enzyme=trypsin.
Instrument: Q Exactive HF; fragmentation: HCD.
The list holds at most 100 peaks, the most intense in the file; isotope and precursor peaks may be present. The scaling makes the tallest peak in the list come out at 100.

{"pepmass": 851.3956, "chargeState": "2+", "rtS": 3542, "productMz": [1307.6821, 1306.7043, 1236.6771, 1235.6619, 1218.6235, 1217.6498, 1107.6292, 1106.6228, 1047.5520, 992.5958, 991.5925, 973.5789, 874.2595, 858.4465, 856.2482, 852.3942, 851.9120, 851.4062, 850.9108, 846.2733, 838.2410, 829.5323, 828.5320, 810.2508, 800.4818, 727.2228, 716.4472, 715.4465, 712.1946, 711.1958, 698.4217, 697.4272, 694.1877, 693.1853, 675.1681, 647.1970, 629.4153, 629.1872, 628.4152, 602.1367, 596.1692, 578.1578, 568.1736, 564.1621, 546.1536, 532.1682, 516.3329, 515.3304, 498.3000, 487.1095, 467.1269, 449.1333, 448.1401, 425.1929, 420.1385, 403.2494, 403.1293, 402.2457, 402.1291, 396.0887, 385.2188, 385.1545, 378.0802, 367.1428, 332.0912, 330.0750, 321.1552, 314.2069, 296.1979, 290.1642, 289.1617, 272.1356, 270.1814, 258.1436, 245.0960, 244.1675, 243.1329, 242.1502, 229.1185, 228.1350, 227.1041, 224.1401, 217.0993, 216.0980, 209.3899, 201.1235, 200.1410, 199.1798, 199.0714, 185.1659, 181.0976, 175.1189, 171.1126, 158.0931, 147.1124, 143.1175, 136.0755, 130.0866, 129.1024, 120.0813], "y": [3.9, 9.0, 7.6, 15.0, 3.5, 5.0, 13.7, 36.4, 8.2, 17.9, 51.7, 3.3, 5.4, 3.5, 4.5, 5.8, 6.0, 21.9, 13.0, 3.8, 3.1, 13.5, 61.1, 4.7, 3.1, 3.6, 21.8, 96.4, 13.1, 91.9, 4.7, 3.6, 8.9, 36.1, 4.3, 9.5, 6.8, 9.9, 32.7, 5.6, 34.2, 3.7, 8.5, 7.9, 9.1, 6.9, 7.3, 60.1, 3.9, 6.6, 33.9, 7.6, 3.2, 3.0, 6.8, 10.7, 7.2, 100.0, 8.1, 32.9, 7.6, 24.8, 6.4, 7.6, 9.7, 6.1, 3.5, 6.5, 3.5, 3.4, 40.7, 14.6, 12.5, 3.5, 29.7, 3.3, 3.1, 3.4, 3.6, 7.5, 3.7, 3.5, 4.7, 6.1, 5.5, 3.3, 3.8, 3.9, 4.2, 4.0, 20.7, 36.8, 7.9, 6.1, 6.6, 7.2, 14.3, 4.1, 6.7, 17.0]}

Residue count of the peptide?
Residue count: 14.

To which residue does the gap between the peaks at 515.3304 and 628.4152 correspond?
Delta = 113.0848; match: leucine or isoleucine (L/I) (residue mass 113.0841).

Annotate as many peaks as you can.
y1 at 175.1189, y2 at 289.1617, y3 at 402.2457, y4 at 515.3304, y5 at 628.4152, y6 at 715.4465, y7 at 828.5320, y8 at 991.5925, y9 at 1106.6228, y10 at 1235.6619, y11 at 1306.7043, b2 at 245.0960, b3 at 396.0887, b4 at 467.1269, b5 at 596.1692, b6 at 711.1958, b7 at 874.2595, y1-NH3 at 158.0931, y2-NH3 at 272.1356, y3-NH3 at 385.2188, y4-NH3 at 498.3000, y6-NH3 at 698.4217, y8-H2O at 973.5789, y10-H2O at 1217.6498, b2-CH4SO at 181.0976, b3-CH4SO at 332.0912, b3-H2O at 378.0802, b4-CH4SO at 403.1293, b5-CH4SO at 532.1682, b5-H2O at 578.1578, b6-CH4SO at 647.1970, b6-H2O at 693.1853, b7-H2O at 856.2482, a5 at 568.1736, internal-LN-CO at 200.1410, internal-LS at 201.1235, internal-LN at 228.1350, internal-LSL-H2O at 296.1979, internal-LSL at 314.2069, internal-PC[Trioxidation]AE at 449.1333, internal-PC[Trioxidation]AED at 564.1621, internal-PC[Trioxidation]AEDY at 727.2228, imm Y at 136.0755, y2 M+1 at 290.1642, y3 M+1 at 403.2494, y4 M+1 at 516.3329, y5 M+1 at 629.4153, b6-H2O M+1 at 694.1877, b6 M+1 at 712.1946, y6 M+1 at 716.4472, y7 M+1 at 829.5323, y8 M+1 at 992.5958, y9 M+1 at 1107.6292

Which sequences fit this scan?
M[Oxidation]PC[Trioxidation]AEDYLSLILNR 90%

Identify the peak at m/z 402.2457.
The peak at m/z 402.2457 is assigned to y3, which represents the last 3 residues (LNR), charge 1+.